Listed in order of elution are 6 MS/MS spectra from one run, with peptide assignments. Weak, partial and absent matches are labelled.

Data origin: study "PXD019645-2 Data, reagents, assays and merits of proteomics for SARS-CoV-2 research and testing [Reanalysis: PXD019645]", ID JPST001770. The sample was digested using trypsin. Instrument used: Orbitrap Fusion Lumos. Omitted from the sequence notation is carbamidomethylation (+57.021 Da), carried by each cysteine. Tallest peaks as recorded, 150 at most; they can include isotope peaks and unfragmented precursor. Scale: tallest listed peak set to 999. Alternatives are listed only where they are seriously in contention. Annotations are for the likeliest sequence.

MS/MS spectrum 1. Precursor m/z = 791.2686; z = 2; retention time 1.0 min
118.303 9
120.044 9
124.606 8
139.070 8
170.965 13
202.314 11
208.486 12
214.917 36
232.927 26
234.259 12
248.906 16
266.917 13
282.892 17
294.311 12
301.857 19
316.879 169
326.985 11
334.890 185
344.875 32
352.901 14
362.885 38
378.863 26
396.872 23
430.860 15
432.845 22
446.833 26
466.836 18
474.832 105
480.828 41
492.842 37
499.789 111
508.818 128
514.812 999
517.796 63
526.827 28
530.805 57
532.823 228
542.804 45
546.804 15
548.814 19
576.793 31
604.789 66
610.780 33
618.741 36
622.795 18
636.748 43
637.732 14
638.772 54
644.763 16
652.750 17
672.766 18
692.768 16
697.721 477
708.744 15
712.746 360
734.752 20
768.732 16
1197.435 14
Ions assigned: no ion series assigned
Match: no reliable match

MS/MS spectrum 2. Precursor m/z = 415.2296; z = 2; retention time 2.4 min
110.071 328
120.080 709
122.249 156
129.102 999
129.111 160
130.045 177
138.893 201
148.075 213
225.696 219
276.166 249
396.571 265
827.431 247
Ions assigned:
y2 +TR 276.17
Match: KVNPDTR
How sure: 50%

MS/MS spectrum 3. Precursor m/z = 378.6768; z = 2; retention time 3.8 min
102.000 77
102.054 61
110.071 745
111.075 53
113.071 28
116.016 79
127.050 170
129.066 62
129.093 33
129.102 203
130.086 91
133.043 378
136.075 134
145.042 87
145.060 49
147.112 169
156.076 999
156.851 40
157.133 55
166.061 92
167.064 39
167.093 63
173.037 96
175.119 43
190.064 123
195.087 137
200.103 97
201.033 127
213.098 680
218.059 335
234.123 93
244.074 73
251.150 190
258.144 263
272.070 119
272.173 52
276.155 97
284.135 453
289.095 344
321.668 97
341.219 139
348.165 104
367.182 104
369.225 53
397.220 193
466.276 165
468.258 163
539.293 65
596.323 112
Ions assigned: no ion series assigned
Match: not identified

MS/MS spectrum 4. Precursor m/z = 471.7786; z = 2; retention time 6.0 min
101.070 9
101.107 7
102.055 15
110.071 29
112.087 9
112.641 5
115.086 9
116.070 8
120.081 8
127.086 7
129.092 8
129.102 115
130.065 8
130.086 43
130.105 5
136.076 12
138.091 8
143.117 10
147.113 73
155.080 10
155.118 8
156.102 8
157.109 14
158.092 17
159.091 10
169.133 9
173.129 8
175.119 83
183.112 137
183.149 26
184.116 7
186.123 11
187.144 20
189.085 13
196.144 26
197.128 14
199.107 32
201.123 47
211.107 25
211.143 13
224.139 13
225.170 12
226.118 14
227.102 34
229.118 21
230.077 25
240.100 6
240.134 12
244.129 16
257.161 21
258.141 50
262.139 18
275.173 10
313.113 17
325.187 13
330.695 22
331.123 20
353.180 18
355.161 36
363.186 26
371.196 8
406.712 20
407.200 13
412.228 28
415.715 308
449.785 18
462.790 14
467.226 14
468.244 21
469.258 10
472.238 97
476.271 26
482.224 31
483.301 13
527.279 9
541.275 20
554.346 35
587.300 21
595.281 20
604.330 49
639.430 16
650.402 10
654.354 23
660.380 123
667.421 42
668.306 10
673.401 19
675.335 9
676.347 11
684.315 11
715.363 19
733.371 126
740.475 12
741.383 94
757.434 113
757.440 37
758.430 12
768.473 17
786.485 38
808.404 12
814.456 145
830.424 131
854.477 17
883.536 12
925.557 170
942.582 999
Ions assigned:
y1 +R 175.12
y5 660.38
y5(2+) 330.70
y6 +P 757.43
y7 +G 814.46
b2 +KG 186.12
y1-18 157.11
y1-17 158.09
a1 101.11
imm. Q 101.07
imm. R-17 112.09
imm. F 120.08
Match: KGPPIQFR
How sure: 60%

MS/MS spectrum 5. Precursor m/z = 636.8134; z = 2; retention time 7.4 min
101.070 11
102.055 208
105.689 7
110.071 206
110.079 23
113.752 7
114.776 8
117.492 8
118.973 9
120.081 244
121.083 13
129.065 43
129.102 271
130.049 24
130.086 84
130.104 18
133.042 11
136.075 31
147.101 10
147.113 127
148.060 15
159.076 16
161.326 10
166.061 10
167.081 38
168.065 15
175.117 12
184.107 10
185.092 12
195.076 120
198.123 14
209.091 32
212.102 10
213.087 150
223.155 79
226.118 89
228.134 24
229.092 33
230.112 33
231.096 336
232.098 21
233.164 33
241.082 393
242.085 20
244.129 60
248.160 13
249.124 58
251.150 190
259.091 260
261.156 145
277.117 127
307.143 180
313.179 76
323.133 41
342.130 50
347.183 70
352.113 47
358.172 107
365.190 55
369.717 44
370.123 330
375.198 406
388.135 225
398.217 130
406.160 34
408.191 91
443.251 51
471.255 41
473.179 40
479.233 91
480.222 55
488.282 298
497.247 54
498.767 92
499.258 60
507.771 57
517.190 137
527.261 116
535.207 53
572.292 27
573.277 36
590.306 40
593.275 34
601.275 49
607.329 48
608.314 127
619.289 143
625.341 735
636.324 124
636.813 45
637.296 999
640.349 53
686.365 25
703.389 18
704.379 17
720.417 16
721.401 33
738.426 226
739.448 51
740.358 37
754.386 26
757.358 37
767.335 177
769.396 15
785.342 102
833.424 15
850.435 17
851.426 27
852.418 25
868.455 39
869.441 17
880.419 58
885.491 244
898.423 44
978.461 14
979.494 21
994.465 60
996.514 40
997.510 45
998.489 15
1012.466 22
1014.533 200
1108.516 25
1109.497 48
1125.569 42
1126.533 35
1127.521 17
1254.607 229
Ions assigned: no ion series assigned
Match: no peptide assigned

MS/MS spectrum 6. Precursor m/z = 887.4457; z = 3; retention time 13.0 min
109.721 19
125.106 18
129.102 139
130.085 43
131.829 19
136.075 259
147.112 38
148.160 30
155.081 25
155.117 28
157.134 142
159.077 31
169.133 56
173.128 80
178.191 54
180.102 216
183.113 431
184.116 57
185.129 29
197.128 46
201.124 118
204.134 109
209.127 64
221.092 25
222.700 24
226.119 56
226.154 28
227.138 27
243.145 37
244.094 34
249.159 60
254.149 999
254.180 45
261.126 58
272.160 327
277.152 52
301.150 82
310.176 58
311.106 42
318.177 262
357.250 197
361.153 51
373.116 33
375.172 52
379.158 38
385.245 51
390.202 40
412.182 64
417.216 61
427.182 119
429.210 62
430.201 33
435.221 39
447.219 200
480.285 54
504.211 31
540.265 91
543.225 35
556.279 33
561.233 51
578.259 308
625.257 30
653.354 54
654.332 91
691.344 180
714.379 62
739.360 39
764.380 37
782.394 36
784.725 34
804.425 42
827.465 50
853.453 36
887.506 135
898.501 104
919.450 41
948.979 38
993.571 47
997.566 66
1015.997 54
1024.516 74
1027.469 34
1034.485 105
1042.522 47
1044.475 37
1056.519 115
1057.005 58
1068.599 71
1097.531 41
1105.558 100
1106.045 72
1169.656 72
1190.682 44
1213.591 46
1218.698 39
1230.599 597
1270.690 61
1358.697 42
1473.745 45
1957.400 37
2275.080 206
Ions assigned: no ion series assigned
Match: no peptide assigned